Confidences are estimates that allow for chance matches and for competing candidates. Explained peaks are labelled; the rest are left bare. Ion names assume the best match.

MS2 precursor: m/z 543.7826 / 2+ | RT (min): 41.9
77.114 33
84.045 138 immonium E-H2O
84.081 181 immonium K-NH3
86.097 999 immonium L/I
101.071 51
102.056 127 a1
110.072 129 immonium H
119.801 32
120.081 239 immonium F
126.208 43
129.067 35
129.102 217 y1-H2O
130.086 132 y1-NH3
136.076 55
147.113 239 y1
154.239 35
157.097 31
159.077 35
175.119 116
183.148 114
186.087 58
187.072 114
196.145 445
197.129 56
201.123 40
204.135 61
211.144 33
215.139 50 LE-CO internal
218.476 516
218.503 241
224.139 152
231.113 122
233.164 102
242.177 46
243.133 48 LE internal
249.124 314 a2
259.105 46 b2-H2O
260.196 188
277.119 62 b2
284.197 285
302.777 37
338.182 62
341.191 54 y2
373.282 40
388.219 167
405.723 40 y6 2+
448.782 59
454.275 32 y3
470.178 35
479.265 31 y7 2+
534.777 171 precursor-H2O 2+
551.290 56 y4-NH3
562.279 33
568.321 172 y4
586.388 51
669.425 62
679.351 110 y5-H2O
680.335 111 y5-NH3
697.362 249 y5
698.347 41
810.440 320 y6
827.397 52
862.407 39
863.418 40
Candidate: EFLENLH(+57.02)K [moderate]

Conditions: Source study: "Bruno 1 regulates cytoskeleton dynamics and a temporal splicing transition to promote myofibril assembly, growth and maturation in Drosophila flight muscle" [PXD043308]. This one is from Drosophila melanogaster. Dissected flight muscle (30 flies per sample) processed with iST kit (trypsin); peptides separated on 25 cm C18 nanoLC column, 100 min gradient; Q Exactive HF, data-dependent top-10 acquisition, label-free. Sample conditions: material: flight muscle. Cleavage enzyme: trypsin. Peptides were fragmented with HCD and the spectra were recorded on Q Exactive HF.